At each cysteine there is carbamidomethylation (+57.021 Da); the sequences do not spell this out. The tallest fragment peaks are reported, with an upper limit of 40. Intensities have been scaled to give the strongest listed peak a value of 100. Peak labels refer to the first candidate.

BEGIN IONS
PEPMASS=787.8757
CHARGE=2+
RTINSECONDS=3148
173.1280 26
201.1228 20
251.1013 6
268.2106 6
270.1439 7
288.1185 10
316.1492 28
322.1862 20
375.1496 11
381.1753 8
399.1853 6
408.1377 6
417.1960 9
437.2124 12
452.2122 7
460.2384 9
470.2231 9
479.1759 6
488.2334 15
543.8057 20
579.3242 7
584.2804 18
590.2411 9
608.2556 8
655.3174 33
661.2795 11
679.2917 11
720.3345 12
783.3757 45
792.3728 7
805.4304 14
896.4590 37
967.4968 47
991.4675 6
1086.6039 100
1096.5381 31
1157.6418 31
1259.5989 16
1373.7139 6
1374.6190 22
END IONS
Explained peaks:
ion	m/z
y2	322.19
y3	437.21
y4	584.28
y5	655.32
y6	783.38
y7	896.46
y8	967.50
y9	1096.54
y10	1259.60
y11	1374.62
b2	201.12
b3	316.15
b5	608.26
b6	679.29
b7	792.37
b9	991.47
b5-H2O	590.24
b6-H2O	661.28
a2	173.13
int(DYE)	408.14
int(DYEA)	479.18
Assignment: SLDYEALQAFDFR
Posterior probability: 99%
Modifications: none
Elemental formula: C72H103N17O23
Calculated mass: 1573.7413 Da
Mass error: -2.8 ppm
Matched intensity: 59%
Bond coverage: 10 of 12
Measured neutral mass: 1573.737 Da

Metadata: The sample: run type: standard. Note that fragmentation was by HCD. The peptides are synthetic standards.